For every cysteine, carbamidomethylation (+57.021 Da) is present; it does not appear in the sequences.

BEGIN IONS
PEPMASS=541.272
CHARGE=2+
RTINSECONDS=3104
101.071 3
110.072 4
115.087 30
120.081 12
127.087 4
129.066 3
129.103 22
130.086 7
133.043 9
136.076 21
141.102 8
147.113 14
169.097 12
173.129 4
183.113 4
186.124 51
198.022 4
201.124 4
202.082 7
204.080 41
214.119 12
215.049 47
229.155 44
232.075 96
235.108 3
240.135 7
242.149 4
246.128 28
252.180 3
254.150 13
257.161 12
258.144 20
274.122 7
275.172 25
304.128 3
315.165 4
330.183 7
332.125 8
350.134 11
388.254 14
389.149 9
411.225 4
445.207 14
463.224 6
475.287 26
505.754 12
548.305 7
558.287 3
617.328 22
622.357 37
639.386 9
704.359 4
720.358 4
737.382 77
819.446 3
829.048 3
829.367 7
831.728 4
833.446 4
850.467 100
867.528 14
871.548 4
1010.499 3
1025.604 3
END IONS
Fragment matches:
mz,ion
147.113,y1 +K
275.172,y2 +Q
388.254,y3 +L
475.287,y4 +S
622.357,y5 +F
737.382,y6 +D
850.467,y7 +L
1010.499,y8 +C
505.754,y8++
232.075,b2 +AC
129.103,y1-H2O
130.086,y1-NH3
257.161,y2-H2O
258.144,y2-NH3
720.358,y6-NH3
833.446,y7-NH3
204.080,a2
173.129,internal SL-CO
183.113,internal SL-H2O
201.124,internal SL
235.108,internal FS
242.149,internal LQ
246.128,internal CL-CO
274.122,internal CL
332.125,internal DFS-H2O
350.134,internal DFS
389.149,internal CLD
101.071,immonium Q
120.081,immonium F
133.043,immonium C(cam)
Rank 1: ACLDFSLQK (prob. 99%)
Theoretical neutral mass: 1080.5274 Da
Matched intensity: 61%
Protein: T-complex protein 1 subunit alpha (TCP1, P17987)
Location: 235-243
Neutral mass: 1080.529 Da
Order not shown by the fragments: none

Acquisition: Organism of origin: Homo sapiens. The sample: extract: whole proteome; method: triplex SILAC (light/medium/heavy), basic reversed-phase fractionation, Q Exactive; silac mix: light DMSO, medium lenalidomide 1 uM, heavy lenalidomide 10 uM; fraction: 05. Ion dissociation was performed by HCD.